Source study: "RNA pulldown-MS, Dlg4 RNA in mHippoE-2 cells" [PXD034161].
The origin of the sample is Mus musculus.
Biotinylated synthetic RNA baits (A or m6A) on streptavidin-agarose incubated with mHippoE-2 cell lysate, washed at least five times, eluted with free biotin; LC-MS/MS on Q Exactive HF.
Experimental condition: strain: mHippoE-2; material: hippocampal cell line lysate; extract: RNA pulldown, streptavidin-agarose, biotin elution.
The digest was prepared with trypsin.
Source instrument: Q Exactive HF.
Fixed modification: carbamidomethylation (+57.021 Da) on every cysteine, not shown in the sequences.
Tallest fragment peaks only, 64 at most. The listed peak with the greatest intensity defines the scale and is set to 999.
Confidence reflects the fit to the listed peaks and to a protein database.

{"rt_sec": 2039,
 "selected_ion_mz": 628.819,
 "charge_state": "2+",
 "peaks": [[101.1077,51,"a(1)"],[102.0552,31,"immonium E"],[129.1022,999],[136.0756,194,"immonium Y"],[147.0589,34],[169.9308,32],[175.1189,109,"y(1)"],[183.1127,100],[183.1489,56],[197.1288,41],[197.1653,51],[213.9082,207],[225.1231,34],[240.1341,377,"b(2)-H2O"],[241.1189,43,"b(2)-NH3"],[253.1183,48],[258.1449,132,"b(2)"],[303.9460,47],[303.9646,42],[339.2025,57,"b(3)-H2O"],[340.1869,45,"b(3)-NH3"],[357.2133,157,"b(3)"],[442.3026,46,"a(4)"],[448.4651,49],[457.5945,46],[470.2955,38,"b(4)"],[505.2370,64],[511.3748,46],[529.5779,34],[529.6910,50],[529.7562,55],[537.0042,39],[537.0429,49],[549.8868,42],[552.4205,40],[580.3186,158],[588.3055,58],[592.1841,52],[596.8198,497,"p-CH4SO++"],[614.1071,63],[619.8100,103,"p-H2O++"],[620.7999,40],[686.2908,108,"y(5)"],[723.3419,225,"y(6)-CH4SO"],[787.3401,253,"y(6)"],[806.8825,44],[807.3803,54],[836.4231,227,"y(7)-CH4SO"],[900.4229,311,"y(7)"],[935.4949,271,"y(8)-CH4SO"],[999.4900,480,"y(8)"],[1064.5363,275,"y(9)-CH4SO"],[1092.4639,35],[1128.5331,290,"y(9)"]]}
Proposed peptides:
#1 KEVLTNM[+15.9949]YSR (prob. 0.90)
PTMs: oxidation on M7
Share of listed intensity explained: 61%
Cleavages seen: 6 of 9
Order taken from the database: N6-S9